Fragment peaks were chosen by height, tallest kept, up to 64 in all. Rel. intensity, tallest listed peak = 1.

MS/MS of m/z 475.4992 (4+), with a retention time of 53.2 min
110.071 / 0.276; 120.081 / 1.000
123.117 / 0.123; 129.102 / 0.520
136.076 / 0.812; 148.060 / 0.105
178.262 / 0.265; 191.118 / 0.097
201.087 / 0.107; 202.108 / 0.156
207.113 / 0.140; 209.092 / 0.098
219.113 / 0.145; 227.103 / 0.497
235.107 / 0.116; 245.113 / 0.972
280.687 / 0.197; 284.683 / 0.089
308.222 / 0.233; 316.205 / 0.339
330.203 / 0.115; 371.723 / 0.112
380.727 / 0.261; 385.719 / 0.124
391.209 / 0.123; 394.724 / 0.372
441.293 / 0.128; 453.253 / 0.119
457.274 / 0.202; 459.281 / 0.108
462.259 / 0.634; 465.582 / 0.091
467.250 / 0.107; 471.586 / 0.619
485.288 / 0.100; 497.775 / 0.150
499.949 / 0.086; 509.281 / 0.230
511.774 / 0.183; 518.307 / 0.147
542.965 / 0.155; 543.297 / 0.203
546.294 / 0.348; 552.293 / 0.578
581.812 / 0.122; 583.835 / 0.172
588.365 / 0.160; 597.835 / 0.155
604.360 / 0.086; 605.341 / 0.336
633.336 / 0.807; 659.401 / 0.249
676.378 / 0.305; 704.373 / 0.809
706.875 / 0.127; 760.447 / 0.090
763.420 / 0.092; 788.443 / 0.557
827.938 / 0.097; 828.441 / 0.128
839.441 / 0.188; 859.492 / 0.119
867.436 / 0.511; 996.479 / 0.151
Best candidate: GRKVFAEYASFRLEPE, very strong, 99%
Modifications: none
Monoisotopic mass: 1897.9686 Da
Precursor mass error: -0.5 ppm
Explained intensity: 48%
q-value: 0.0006
From protein: Angiopoietin-related protein 2 (ANGPTL2, Q9UKU9)
Organism: Homo sapiens
Measured neutral mass: 1897.968 Da
Fragment matches:
148.060 y1
245.113 y2
441.293 b4
588.365 b5
659.401 b6
330.203 b6^2+
788.443 b7
394.724 b7^2+
511.774 b9^2+
706.875 b12^2+
471.586 b12^3+
763.420 b13^2+
509.281 b13^3+
827.938 b14^2+
552.293 b14^3+
227.103 y2-H2O
385.719 b7-H2O^2+
467.250 b8-H2O^2+
760.447 a7
191.118 internal FA-CO
201.087 internal AE
207.113 internal YA-CO
219.113 internal FA
235.107 internal YA
391.209 internal SFR
120.081 Imm-F
136.076 Imm-Y
828.441 b14^2+ 13C

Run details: Species: Homo sapiens. Conditions of this sample: material: brain tumor tissue; clinical group: medulloblastoma; extract: HLA class II immunoprecipitation (Tü39 and L243). Digestion: none; peptides measured without protease treatment. Which instrument and fragmentation? Orbitrap Fusion Lumos and HCD.